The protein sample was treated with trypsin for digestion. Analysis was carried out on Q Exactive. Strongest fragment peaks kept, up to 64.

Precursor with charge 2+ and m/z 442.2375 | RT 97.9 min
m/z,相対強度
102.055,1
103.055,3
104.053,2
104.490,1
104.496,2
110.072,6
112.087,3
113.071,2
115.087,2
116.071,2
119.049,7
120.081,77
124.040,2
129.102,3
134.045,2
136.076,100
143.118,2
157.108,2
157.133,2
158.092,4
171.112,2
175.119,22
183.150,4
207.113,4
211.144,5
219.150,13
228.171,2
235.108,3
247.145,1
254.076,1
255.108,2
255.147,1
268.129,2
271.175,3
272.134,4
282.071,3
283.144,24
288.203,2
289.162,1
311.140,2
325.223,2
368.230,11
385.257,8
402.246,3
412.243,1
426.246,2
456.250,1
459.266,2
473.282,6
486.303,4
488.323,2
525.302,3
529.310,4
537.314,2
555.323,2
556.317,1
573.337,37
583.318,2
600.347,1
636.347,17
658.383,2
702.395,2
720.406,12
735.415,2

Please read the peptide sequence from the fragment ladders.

Precursor (2+) at m/z 442.2375: neutral mass 882.460 Da.

The y series goes from the C-terminus, and its starting value is water plus a proton (19.018):
y1 175.119: +156.101 = R
y2 288.203: +113.084 = L/I
y3 385.257: +97.054 = P
y4 486.303: +101.046 = T
y5 573.337: +87.034 = S
y6 720.406: +147.069 = F
What remains between the final y ion and the whole peptide (MH+)? 163.06 = Y

Calculated mass 882.460 Da; matched peptide YFSTPLR. Note that the steps do not separate L from I.

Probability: 0.99
Peak assignments:
175.119  y1
288.203  y2
385.257  y3
486.303  y4
573.337  y5
720.406  y6
311.140  b2
157.108  y1-H2O
158.092  y1-NH3
271.175  y2-NH3
368.230  y3-NH3
555.323  y5-H2O
702.395  y6-H2O
283.144  a2
183.150  int(PL-CO)
207.113  int(FS-CO)
211.144  int(PL)
235.108  int(FS)
112.087  imm. R-NH3
120.081  imm. F
136.076  imm. Y